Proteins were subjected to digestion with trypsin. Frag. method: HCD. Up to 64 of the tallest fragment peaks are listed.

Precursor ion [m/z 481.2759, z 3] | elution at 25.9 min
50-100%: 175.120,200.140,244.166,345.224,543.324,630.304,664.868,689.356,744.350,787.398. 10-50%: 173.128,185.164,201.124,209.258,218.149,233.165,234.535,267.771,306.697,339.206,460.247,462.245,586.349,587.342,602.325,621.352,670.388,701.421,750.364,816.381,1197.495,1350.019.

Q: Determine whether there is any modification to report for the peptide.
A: No modifications to list.

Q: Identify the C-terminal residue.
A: Arginine, symbol R.

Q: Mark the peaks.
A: y1 +R = 175.120 | y3 +VA = 345.224 | y4 +D = 460.247 | y6 +AA = 602.325 | y7 +S = 689.356 | y12++ = 621.352 | y13++ +S = 664.868 | b2 +LS = 201.124 | b5 +SRV = 543.324 | a2 = 173.128

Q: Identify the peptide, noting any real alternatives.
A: LSSRVPISAADVAR (prob. 99%)

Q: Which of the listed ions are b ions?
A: b2 and b5.